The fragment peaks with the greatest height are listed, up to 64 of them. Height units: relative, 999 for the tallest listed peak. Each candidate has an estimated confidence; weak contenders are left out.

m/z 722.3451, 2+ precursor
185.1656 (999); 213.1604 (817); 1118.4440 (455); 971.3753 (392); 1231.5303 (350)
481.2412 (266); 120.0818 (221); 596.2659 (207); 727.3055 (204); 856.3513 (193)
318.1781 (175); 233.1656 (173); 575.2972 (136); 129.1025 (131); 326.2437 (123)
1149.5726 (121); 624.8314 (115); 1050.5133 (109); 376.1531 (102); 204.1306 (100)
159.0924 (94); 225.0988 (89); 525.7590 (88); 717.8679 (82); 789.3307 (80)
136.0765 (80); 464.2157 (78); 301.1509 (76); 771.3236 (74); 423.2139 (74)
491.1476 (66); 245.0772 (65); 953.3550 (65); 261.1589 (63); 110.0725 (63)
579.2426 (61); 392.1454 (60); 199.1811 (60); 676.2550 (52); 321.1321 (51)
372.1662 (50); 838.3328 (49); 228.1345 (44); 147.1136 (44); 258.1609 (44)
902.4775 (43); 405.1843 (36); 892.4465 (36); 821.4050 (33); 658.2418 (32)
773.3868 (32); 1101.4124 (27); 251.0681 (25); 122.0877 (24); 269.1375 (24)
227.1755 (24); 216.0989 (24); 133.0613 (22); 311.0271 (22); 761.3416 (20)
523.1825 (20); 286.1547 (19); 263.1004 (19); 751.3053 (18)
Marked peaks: y_1 +K 147.1136; y_2 +G 204.1306; y_3 +N 318.1781; y_4 +Y 481.2412; y_5 +D 596.2659; y_6 +M 727.3055; y_7 +E 856.3513; y_8 +D 971.3753; y_9 +F 1118.4440; y_10 +L 1231.5303; b_2 +VI 213.1604; b_3 +L 326.2437; y_1-H2O 129.1025; y_3-NH3 301.1509; y_4-NH3 464.2157; y_5-NH3 579.2426; y_7-H2O 838.3328; y_8-H2O 953.3550; y_9-NH3 1101.4124; a_2 185.1656; int. IL-CO 199.1811; int. IL 227.1755; int. LF-CO 233.1656; int. DE 245.0772; int. LF 261.1589; int. FD 263.1004; int. FDE 392.1454; int. DEMD 491.1476; int. FDEM 523.1825; imm F 120.0818; imm Y 136.0765
Peptide matches:
1. VILFDEMDYNGK (firm)
PTMs: none
Elemental formula: C65H98N14O21S
Precursor error: +0.3 ppm
Cleavages seen: 10 of 11
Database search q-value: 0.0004

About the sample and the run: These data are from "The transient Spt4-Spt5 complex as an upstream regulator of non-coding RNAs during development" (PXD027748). Organism: Paramecium tetraurelia. The study examines the role of the Spt4-Spt5 elongation complex in germline non-coding transcription during meiosis in Paramecium tetraurelia. Cells expressing 3xFLAG-tagged Spt4mB or Spt5m, and control cells, were harvested at the start of the sexual cycle, and anti-FLAG pull-downs were analysed by mass spectrometry to identify interacting proteins. Conditions of this sample: material: whole-cell extract; time: beginning of sexual cycle (meiosis); medium: WGP medium, then starved; extract: anti-FLAG immunoprecipitate. Digestion enzyme: trypsin. Acquired on Q Exactive.